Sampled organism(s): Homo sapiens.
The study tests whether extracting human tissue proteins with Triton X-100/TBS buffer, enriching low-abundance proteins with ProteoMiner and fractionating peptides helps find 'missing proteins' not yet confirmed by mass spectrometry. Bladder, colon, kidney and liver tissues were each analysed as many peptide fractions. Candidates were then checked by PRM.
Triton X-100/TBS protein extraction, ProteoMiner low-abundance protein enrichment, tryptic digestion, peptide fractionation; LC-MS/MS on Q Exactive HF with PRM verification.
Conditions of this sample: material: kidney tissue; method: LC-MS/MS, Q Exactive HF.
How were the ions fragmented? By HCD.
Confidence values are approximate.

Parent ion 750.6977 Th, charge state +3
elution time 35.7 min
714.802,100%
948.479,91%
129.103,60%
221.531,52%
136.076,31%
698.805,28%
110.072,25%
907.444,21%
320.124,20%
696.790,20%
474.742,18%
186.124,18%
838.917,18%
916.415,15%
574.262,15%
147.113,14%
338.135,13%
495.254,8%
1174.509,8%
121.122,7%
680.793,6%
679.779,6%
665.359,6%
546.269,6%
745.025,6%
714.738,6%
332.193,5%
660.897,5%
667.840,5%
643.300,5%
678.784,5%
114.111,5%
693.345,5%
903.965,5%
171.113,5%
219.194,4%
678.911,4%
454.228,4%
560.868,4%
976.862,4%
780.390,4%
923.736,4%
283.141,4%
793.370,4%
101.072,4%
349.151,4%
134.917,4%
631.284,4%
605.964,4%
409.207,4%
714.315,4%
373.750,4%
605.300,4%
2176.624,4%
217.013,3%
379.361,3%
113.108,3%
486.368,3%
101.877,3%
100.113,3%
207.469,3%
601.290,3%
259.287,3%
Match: SSYVHGGLDSNGKPADAVYGQK (prob. 0.99)
Molecular formula: C97H148N28O34
Theoretical neutral mass: 2249.0713 Da
Explained intensity: 57%
Bonds covered: 12 of 21
Protein match: Ras GTPase-activating protein-binding protein 1 (G3BP1, Q13283)
Protein's organism: Homo sapiens
Measured neutral mass: 2249.071 Da
Stretches of unproven order: S1-Y3, G7-D9, S10-G12, P14-A15, A17-V18, G20-Q21
Assigned peaks:
101.072 imm(Q)
110.072 imm(H)
129.103 y1-H2O
136.076 imm(Y)
147.113 y1
171.113 int(GL)
186.124 int(GK)
320.124 b3-H2O
332.193 y3
338.135 b3
349.151 int(YGQ)
454.228 int(PADAV)
474.742 y9++
495.254 y4
546.269 a5
574.262 b5
631.284 b6
643.300 b13-NH3++
665.359 y6
667.840 y13++
745.025 precursor-NH3+++
780.390 y7
793.370 b16++
838.917 y17++
907.444 y18++
916.415 b9
948.479 y9
1174.509 b12